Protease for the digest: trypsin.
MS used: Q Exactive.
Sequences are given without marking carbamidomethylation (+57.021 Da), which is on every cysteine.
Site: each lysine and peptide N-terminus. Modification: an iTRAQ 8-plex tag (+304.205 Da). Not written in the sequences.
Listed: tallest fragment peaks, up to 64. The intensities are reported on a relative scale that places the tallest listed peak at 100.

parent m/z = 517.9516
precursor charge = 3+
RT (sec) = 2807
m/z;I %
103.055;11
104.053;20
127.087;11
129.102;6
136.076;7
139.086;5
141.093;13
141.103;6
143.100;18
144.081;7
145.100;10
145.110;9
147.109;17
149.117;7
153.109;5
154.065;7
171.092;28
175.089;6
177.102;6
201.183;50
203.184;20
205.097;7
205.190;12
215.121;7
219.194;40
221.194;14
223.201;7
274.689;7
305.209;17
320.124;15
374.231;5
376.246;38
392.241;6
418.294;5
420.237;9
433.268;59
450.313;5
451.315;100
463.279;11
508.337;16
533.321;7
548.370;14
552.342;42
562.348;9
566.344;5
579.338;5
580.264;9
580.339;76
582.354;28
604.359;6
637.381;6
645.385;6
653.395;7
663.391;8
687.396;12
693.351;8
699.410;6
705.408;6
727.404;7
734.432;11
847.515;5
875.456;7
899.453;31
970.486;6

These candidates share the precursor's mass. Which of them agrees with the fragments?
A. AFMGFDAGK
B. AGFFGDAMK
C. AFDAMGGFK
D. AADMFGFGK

Option: B; peptide: AGFFGDAMK. b and y ions matched in the spectrum: 3 for A, 9 for B, 2 for C and 4 for D.

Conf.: very high
Peak annotations:
451.315	y1
580.339	b3
433.268	b2
552.342	a3
376.246	b1
899.453	b6
582.354	y2
104.053	immonium M
305.209	tag ion
320.124	internal FGD
653.395	y3
205.097	internal GF
727.404	b4
970.486	b7
699.410	a4
177.102	internal GF-CO